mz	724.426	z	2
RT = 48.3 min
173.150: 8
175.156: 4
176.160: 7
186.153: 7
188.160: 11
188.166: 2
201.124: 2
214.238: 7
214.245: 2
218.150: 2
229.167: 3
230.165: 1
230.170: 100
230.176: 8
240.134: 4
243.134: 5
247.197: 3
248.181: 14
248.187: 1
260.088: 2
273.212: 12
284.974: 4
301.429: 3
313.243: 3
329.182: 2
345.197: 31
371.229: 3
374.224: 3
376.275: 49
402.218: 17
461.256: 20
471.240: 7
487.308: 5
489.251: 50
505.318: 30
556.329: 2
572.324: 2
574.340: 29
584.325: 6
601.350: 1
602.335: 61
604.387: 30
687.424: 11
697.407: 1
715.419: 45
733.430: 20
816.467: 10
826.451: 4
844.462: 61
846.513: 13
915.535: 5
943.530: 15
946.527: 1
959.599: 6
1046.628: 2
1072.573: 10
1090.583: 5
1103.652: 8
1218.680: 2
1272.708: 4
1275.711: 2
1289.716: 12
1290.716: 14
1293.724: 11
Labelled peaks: y1 +K(+229.16) = 376.275, y2 +E = 505.318, y3 +V = 604.387, y4 +E = 733.430, y5 +L = 846.513, y6 +L = 959.599, y7 +S = 1046.628, y8 +G = 1103.652, b1 +(+229.16)-D = 345.197, b2 +G = 402.218, b3 +S = 489.251, b4 +L = 602.335, b5 +L = 715.419, b6 +E = 844.462, b7 +V = 943.530, b8 +E = 1072.573, y2-H2O = 487.308, b3-H2O = 471.240, b4-H2O = 584.325, b5-H2O = 697.407, b6-H2O = 826.451, a2 = 374.224, a3 = 461.256, a4 = 574.340, a5 = 687.424, a6 = 816.467, a7 = 915.535, internal-SL = 201.124, internal-LE = 243.134, internal-GSLL = 371.229, cleaved tag = 230.170
Peptide: (+229.16)-DGSLLEVEK(+229.16)
P(correct): 99%
Explained intensity: 80%
Cleavages seen: 8 of 8
Source protein: TANK-binding kinase 1-binding protein 1 (Tbkbp1, A2A9T0)
Taxon: Mus musculus
Observed mass: 1446.837 Da

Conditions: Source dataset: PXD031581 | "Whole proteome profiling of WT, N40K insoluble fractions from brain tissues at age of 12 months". The origin of the sample is Mus musculus. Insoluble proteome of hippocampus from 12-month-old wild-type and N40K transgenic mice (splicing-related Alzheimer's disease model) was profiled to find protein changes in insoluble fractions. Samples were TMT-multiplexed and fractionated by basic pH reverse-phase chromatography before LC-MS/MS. Experimental condition: run type: fraction series; material: hippocampus; time: 12 months of age; extract: RIPA-insoluble fraction (8 M urea, 2% SDS); tmt mix: wild type and N40K transgenic; fraction: 36. The proteins had been digested by trypsin. Instrument and fragmentation method: Q Exactive HF, HCD.